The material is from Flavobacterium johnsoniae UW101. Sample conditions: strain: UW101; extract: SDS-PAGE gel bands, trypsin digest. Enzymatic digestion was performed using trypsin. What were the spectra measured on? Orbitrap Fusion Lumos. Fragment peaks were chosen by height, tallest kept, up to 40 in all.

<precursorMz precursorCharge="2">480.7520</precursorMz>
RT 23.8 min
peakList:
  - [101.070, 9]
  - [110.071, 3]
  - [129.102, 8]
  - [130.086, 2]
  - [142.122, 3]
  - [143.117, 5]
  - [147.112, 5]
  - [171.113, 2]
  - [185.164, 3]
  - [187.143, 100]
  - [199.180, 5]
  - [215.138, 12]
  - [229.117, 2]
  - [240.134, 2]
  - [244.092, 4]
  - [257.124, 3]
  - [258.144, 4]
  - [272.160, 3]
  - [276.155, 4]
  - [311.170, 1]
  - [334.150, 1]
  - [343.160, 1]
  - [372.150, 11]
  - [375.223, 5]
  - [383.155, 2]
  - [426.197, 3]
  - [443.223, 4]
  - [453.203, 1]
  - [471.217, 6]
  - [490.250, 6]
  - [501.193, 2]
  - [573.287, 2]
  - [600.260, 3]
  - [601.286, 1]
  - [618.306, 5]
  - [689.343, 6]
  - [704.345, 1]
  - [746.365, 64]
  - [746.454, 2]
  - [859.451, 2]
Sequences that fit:
- TLGAQDVEK 0.99
Chemical formula: C40H69N11O16 | Mass error: -3.0 ppm | Intensity explained: 86% | Cleavages seen: 8 of 8 | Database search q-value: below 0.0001 | Order taken from the database: none
Annotated peaks: a2 187.143 | y7 746.365 | b2 215.138 | int. GAQD 372.150 | Q immonium 101.070 | y1-H2O 129.102 | y6 689.343 | y4 490.250 | y1 147.112 | y3 375.223 | y5 618.306 | int. LG-CO 143.117 | y2 276.155 | int. QD 244.092 | y2-H2O 258.144 | b3 272.160 | int. GAQ 257.124 | y1-NH3 130.086 | int. LG 171.113 | y8 859.451 | int. VE 229.117 | int. QDV 343.160 | y5-NH3 601.286